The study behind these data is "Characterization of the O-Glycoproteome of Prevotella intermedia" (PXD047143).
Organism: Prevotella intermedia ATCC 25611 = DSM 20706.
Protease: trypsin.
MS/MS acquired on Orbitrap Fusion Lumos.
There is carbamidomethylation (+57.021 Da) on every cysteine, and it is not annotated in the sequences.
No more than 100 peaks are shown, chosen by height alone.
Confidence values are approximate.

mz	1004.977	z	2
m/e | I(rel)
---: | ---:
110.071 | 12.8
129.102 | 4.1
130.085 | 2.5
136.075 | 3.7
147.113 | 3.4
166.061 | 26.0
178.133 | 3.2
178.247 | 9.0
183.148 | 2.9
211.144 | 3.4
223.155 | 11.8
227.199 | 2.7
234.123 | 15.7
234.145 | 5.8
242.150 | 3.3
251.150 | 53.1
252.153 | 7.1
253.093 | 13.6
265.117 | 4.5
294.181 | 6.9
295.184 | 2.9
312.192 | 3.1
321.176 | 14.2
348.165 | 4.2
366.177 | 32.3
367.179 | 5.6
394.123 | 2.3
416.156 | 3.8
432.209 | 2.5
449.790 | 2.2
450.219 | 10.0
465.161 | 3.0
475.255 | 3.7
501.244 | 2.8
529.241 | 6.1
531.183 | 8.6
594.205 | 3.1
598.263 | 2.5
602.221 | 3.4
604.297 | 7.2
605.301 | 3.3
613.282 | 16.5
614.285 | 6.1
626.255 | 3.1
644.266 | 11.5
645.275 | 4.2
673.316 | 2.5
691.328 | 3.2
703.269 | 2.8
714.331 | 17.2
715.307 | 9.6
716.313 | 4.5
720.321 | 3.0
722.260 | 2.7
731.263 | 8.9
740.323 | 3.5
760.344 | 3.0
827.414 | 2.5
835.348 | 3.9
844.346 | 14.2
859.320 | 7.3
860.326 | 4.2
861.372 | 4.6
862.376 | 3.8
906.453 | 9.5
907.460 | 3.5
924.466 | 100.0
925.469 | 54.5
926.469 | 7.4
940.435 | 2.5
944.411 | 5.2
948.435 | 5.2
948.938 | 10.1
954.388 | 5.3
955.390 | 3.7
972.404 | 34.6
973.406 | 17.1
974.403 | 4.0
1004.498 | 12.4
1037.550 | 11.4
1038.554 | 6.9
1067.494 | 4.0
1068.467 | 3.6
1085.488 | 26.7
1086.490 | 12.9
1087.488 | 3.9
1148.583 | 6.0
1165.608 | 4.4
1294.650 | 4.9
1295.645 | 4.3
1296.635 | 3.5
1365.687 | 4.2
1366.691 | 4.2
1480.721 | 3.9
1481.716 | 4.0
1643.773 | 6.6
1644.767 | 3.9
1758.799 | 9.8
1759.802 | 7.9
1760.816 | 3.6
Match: IHDYDAEQIPLTYESSK [near certain]
Mods: none; Formula: C89H133N21O32; Theoretical neutral mass: 2007.9426 Da; Order not fixed by the main ion series: none
Annotation: 924.466 is y8; 925.469 is y8 13C; 251.150 is b2; 972.404 is b8; 366.177 is b3; 1085.488 is b9; 714.331 is y6; 973.406 is b8 13C; 613.282 is y5; 321.176 is y3; 844.346 is b7; 253.093 is int(HD); 1086.490 is b9 13C; 110.071 is Imm-H; 223.155 is a2; 644.266 is b5; 1037.550 is y9; 948.938 is y16(2+) 13C; 450.219 is y4; 1758.799 is y15; 715.307 is b6; 906.453 is y8-18; 531.183 is int(HDYD); 1759.802 is y15 13C; 926.469 is y8 13C2; 604.297 is int(PLTYE); 252.153 is b2 13C; 294.181 is int(PLT-18); 1038.554 is y9 13C; 1643.773 is y14; 614.285 is y5 13C; 529.241 is b4; 1148.583 is y10-17; 234.145 is y2; 367.179 is b3 13C; 954.388 is b8-18; 944.411 is a8; 948.435 is y16(2+); 1294.650 is y11; 265.117 is int(TY); 716.313 is b6 13C; 1165.608 is y10; 1295.645 is y11 13C; 348.165 is b3-18; 1365.687 is y12; 1366.691 is y12 13C; 645.275 is b5 13C; 129.102 is y1-18; 974.403 is b8 13C2; 1481.716 is y13 13C; 1644.767 is y14 13C; 1087.488 is b9 13C2; 1480.721 is y13; 416.156 is int(HDY); 475.255 is int(PLTY); 955.390 is b8-18 13C; 136.075 is Imm-Y; 1068.467 is b9-17; 1760.816 is y15 13C2; 907.460 is y8-18 13C; 147.113 is y1; 211.144 is int(IP); 605.301 is int(PLTYE) 13C; 242.150 is int(QI); 691.328 is int(PLTYES); 312.192 is int(PLT); 626.255 is b5-18; 465.161 is int(DYDA); 183.148 is int(IP-28); 295.184 is int(PLT-18) 13C; 501.244 is a4; 130.085 is y1-17; 827.414 is y7; 432.209 is y4-18; 394.123 is int(DYD)